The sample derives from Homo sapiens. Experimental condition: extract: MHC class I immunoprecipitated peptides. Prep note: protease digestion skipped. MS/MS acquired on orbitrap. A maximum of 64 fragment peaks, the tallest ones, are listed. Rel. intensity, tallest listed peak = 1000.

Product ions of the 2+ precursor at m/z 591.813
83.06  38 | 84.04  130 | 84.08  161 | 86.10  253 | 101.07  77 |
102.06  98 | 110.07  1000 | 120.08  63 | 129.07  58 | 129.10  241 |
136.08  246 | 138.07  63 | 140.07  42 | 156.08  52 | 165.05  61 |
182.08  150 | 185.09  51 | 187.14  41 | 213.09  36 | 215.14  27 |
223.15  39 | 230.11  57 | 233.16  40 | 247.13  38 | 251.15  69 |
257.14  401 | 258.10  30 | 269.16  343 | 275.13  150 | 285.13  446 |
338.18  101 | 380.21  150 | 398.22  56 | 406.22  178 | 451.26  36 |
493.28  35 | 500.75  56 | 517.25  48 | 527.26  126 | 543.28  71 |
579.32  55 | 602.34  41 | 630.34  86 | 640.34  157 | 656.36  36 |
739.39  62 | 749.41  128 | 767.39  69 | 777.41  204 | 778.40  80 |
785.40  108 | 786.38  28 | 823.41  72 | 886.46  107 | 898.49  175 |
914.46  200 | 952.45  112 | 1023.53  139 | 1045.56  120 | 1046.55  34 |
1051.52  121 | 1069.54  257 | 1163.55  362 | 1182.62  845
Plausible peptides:
  HFIEIHHHL (prob. 99%)
Molecular formula: C56H79N17O12
Calculated monoisotopic mass: 1181.6094 Da
Matched intensity: 57%
Source protein: Serine/threonine/tyrosine-interacting-like protein 1 (STYXL1, Q9Y6J8)
Location: 230-238
Taxon: Homo sapiens
Measured neutral mass: 1181.611 Da
What each peak is: 84.04 Imm-E-H2O, 86.10 Imm-L/I, 102.06 Imm-E, 110.07 Imm-H, 120.08 Imm-F, 247.13 int HH-CO, 251.15 y2-H2O+, 257.14 a2+, 269.16 y2+, 275.13 int HH, 285.13 b2+, 380.21 b3-H2O+, 398.22 b3+, 406.22 y3+, 493.28 int IEIH, 517.25 int EIHH, 527.26 b4+, 543.28 y4+, 640.34 b5+, 656.36 y5+, 749.41 a6+, 767.39 y6-H2O+, 777.41 b6+, 785.40 y6+, 898.49 y7+, 914.46 b7+, 1023.53 a8+, 1045.56 y8+, 1051.52 b8+